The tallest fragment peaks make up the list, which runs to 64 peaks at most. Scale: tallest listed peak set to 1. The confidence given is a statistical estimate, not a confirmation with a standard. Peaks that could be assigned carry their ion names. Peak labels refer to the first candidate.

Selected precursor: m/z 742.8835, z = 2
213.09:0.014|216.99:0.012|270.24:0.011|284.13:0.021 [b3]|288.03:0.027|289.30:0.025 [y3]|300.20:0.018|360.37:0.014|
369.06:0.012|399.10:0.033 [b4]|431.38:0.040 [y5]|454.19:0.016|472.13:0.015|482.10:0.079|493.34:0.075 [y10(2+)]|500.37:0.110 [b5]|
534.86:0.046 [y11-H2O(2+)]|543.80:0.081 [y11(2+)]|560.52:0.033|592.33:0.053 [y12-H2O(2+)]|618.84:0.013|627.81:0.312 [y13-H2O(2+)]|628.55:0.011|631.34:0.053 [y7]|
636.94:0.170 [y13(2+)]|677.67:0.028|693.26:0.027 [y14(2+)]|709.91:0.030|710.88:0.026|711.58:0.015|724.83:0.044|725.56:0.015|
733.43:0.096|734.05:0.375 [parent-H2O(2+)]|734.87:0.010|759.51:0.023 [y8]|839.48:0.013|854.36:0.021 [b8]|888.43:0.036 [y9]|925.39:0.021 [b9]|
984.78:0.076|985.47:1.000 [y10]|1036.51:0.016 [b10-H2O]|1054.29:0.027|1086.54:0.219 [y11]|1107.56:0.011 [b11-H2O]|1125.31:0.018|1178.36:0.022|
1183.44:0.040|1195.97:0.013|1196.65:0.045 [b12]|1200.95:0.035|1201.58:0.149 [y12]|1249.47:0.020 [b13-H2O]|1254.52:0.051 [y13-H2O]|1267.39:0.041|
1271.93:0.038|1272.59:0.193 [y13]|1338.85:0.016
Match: VLADTPEQAEAAAAK (very high, 99%)
Molecular formula: C63H105N17O24
Monoisotopic mass: 1483.7518 Da
Error: +0.4 ppm
Backbone bonds with an ion: 11 of 14
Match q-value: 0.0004
Measured neutral mass: 1483.752 Da

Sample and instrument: Organisms in this study: Acetobacterium wieringae and Anaerotignum neopropionicum DSM 3847. The sample: strain: Acetobacterium wieringae strain JM + Anaerotignum neopropionicum DSM 3847; material: cell pellet; treatment: carbon monoxide with 20 mM acetate; medium: basal medium with 1 mM formate, 0.1 g/L yeast extract, 20 mM acetate, CO/N2/CO2 (50:30:20) headspace; time: day 15; extract: SDS lysate, in-gel trypsin digest; fraction: gel slice 1. Digested with trypsin. The instrument was LTQ Orbitrap, and the fragmentation method was CID. Expect fragment mass errors of up to 0.5 m/z.